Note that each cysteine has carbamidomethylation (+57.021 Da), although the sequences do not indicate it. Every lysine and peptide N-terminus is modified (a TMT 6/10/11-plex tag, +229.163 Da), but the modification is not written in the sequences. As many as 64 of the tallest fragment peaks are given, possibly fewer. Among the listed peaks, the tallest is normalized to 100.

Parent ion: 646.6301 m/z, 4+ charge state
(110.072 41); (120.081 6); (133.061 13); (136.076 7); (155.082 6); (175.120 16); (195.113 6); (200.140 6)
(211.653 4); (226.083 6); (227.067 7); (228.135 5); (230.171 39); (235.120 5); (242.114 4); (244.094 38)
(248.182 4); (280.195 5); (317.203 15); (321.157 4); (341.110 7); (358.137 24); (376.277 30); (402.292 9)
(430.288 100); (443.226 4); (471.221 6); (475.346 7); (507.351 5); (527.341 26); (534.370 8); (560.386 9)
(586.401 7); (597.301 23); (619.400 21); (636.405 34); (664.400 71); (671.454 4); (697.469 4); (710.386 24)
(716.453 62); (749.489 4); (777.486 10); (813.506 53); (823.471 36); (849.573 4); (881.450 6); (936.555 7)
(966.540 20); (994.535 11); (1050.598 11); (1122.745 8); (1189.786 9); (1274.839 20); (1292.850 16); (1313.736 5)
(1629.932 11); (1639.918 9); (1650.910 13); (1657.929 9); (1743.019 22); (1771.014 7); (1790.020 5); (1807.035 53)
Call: SLPHLPGTPRPTSSLPPGSVK
Confidence: 0.99
Chemical formula: C111[13C]8H197N29[15N]2O32; Calculated mass: 2582.4950 Da; Mass error: -1.4 ppm; Intensity explained: 61%; Bonds covered: 11 of 20; From protein: Ensconsin (MAP7, Q14244); Protein positions: 335-355; Species: Homo sapiens; Neutral mass: 2582.491 Da
Peak annotations: 110.07 (imm H), 155.08 (int. PG), 195.11 (int. PP), 230.17 (tag ion), 235.12 (int. PH), 242.11 (int. PGS), 317.20 (b1), 376.28 (y1), 402.29 (a2), 430.29 (b2), 475.35 (y2), 527.34 (b3), 619.40 (y4), 636.41 (a4), 664.40 (b4), 716.45 (y5), 749.49 (a5), 777.49 (b5), 813.51 (y6), 1629.93 (a14), 1639.92 (b14-H2O), 1657.93 (b14), 1743.02 (a15), 1771.01 (b15), 1790.02 (y16-NH3), 1807.04 (y16)

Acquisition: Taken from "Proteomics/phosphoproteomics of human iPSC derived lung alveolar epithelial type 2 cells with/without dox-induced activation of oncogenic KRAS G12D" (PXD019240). Sample organism: Homo sapiens. Conditions of this sample: strain: iPSC line with NKX2-1 GFP and SFTPC tdTomato reporters; material: iPSC-derived alveolar epithelial type 2 cells; genotype: doxycycline-inducible KRAS G12D in AAVS1; extract: whole proteome; tmt mix: doxycycline vs vehicle. Protein digestion was performed with trypsin. Mass spectrometer: Q Exactive HF-X. Fragments with a clear isotope pattern were recalculated as singly charged ions.